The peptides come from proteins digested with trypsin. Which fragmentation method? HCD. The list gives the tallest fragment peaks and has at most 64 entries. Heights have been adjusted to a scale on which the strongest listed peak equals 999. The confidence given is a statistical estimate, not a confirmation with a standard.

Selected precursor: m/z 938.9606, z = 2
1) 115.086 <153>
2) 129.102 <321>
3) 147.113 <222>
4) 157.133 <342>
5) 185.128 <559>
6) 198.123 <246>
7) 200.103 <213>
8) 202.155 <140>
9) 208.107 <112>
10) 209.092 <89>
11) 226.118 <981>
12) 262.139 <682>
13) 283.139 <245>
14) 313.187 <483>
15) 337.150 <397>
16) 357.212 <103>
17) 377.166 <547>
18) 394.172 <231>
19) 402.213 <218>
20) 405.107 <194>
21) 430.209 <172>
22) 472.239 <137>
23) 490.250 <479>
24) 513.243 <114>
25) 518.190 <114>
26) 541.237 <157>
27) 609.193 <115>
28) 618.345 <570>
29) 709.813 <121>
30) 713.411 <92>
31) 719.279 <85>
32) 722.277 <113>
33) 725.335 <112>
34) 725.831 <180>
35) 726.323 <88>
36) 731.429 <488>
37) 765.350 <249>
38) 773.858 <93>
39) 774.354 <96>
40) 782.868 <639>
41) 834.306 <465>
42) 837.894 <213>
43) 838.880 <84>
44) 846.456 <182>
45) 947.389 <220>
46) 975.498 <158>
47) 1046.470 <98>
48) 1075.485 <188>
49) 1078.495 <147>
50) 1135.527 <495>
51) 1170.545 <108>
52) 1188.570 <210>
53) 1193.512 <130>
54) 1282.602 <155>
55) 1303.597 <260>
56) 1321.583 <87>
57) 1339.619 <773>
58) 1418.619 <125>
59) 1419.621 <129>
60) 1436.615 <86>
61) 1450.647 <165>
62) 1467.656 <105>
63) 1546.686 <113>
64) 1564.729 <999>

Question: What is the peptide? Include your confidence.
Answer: LAQPQGFC(cam)EDIKLDDK
Probability correct: 99%

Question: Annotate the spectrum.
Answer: 147.113 (y1), 262.139 (y2), 377.166 (y3), 490.250 (y4), 618.345 (y5), 731.429 (y6), 846.456 (y7), 975.498 (y8), 1135.527 (y9), 1282.602 (y10), 1339.619 (y11), 1564.729 (y13), 782.868 (y13^2), 185.128 (b2), 313.187 (b3), 129.102 (y1-18), 472.239 (y4-18), 713.411 (y6-18), 1450.647 (y12-17), 725.335 (y12-18^2), 725.831 (y12-17^2), 773.858 (y13-18^2), 774.354 (y13-17^2), 837.894 (y14-18^2), 157.133 (a2), 198.123 (int QP-28), 200.103 (int AQ), 226.118 (int QP), 283.139 (int PQG), 357.212 (int DIK), 405.107 (int C(cam)ED), 430.209 (int PQGF), 518.190 (int C(cam)EDI), 719.279 (int PQGFC(cam)E)